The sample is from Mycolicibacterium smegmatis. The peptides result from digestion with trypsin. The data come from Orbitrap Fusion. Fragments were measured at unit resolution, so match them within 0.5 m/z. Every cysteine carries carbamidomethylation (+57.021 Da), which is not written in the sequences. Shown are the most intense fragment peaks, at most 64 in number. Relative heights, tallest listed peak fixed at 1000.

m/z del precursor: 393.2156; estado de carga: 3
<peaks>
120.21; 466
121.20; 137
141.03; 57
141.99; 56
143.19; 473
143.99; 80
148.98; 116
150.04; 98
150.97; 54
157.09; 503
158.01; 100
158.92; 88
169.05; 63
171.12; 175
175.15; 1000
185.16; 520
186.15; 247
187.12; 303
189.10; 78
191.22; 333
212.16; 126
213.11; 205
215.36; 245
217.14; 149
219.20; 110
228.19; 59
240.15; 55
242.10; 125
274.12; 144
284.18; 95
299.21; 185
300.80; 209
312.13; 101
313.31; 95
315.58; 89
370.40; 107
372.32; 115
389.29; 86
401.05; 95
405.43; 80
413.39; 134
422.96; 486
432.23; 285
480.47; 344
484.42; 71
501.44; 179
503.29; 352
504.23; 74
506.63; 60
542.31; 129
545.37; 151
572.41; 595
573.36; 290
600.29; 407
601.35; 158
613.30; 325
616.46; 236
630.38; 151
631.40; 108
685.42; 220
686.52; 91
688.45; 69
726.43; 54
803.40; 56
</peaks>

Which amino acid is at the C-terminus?
Arginine (R)

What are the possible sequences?
FADTLAEVRR
Certainty: very strong

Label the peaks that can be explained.
120.21 (immonium F), 157.09 (y1-H2O+), 175.15 (y1+), 191.22 (a2+), 219.20 (b2+), 315.58 (y5++), 372.32 (y6++), 422.96 (y7++), 480.47 (y8++), 542.31 (y4-NH3+), 630.38 (y5+), 726.43 (y6-NH3+)

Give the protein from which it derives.
ornithine aminotransferase (MSMEI_1378, I7G3X8), residues 421 to 430 (other genes whose proteins hold it: 1).

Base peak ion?
Peak at m/z 175.15, assigned y1+: the last residue (R), charge 1+.